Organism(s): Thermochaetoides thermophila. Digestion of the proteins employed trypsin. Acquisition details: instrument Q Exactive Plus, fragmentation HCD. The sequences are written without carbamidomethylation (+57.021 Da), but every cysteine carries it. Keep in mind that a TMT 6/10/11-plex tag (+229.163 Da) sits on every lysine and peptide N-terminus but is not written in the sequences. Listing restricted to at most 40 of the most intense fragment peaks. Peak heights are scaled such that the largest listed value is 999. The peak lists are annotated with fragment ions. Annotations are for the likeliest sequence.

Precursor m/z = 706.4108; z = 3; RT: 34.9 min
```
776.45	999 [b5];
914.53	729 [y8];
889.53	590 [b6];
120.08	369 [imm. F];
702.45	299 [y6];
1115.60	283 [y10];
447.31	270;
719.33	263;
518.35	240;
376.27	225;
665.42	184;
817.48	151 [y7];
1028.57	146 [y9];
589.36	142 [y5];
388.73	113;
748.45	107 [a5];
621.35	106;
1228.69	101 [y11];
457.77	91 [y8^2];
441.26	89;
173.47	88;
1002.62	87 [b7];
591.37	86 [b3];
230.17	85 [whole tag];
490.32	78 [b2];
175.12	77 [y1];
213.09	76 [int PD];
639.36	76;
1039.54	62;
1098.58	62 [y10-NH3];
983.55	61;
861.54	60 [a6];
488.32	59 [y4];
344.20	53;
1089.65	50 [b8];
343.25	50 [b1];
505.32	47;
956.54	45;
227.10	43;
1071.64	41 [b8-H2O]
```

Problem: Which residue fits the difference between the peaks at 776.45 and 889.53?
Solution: The step is 113.08; leucine or isoleucine (L/I) has residue mass 113.08 and matches it.

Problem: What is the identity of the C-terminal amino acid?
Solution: Arginine, written R.

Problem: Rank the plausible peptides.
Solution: IFTNALLSNPDITSLIR
Reliability: 99%
Lower-ranked matches: none close